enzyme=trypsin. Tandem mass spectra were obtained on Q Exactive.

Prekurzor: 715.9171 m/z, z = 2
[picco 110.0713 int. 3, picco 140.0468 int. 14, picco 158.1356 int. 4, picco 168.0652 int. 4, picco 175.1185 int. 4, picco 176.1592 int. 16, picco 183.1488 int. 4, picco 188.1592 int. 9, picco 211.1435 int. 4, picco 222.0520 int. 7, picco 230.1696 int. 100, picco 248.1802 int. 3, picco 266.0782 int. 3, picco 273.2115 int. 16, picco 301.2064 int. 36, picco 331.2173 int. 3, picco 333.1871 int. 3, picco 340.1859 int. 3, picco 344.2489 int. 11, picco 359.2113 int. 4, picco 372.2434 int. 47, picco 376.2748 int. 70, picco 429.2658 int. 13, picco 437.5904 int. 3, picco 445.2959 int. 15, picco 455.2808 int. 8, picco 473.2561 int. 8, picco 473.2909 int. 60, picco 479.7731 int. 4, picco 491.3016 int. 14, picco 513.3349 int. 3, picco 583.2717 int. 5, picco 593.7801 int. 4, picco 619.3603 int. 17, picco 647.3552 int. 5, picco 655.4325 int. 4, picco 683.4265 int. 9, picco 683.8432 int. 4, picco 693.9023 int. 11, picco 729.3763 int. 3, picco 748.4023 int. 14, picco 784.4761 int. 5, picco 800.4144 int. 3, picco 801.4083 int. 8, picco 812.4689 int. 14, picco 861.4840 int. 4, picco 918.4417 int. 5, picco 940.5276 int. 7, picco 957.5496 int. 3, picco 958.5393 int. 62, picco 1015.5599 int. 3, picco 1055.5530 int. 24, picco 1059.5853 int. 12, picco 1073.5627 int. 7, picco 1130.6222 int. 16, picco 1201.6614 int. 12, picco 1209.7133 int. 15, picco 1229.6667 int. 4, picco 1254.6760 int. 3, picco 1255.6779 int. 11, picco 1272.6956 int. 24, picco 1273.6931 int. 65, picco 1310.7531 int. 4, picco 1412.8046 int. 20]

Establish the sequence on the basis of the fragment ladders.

The uncharged mass of the precursor at m/z 715.9171 (2+) is 1429.820 Da.

Start at 19.018 (water plus a proton) and follow the y series from the C-terminus:
y1 376.2748: +357.2570 = K(+229.16)
y2 491.3016: +115.0268 = D
y3 619.3603: +128.0587 = Q
y4 748.4023: +129.0420 = E
y5 861.4840: +113.0817 = L/I
y6 958.5393: +97.0553 = P
y7 1059.5853: +101.0460 = T
y8 1130.6222: +71.0369 = A
End of the y ladder to MH+: 300.20 = A with the terminal +229.16

b ions in order from the N-terminus, measured from a proton (1.007):
b1 301.2064: +300.1991 = A with the terminal +229.16
b2 372.2434: +71.0370 = A
b3 473.2909: +101.0475 = T
b5 683.4265: +210.1356 = a gap that could be L/I + P
b6 812.4689: +129.0424 = E
b7 940.5276: +128.0587 = Q
b8 1055.5530: +115.0254 = D
How far from the last b ion to MH+ minus water? 357.26 = K(+229.16)

The peptide comes out as [TMT6plex]-AATPLEQDK[TMT6plex], calculated mass 1429.818 Da. These steps cannot tell L from I.

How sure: very high
Peak assignments:
  230.17 tag ion
  376.27 y(1)
  958.54 y(6)
  473.29 b(3)
  372.24 b(2)
  301.21 b(1)
  1055.55 b(8)
  619.36 y(3)
  273.21 a(1)
  1130.62 y(8)
  445.30 a(3)
  812.47 b(6)
  491.30 y(2)
  748.40 y(4)
  1059.59 y(7)
  344.25 a(2)
  683.43 b(5)
  455.28 b(3)-H2O
  940.53 b(7)
  784.48 a(6)
  583.27 int PLEQD
  655.43 a(5)
  861.48 y(5)
  479.77 y(6)²⁺
  183.15 int PL-CO
  211.14 int PL
  340.19 int PLE